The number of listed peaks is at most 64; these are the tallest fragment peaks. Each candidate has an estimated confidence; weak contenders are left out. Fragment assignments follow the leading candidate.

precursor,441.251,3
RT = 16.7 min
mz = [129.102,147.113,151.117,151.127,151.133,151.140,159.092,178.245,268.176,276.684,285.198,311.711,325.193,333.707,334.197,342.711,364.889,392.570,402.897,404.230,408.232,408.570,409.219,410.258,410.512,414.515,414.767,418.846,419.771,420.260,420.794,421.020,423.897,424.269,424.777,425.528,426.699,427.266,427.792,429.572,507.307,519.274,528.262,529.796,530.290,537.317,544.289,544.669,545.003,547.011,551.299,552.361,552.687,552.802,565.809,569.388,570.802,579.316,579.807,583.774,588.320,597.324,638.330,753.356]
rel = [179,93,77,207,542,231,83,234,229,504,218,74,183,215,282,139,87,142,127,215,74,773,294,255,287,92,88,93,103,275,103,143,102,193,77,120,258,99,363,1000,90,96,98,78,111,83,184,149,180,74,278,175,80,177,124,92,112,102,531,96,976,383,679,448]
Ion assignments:
- y1-H2O, 129.102
- y1, 147.113
- imm(W), 159.092
- b2-NH3, 268.176
- b5-NH3++, 276.684
- b6-H2O++, 333.707
- b6-NH3++, 334.197
- b6++, 342.711
- y3, 404.230
- b4-NH3, 424.269
- y9++, 519.274
- b9-NH3++, 544.289
- y4, 551.299
- b5-NH3, 552.361
- b9++, 552.802
- b5, 569.388
- b10-H2O++, 579.316
- b10-NH3++, 579.807
- b10++, 588.320
- y10++, 597.324
- y5, 638.330
- y6, 753.356
Possible sequences:
1. KRVGKDSFWAK	very strong
Modifications: none | Chemical formula: C61H96N18O15 | Calculated mass: 1320.7303 Da | Matched intensity: 44% | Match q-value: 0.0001 | Species: Homo sapiens | Order not fixed by the main ion series: V3-K5

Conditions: Taxonomy: Homo sapiens. These peptides were analyzed without prior protease digestion. For these spectra the fragmentation method was CID.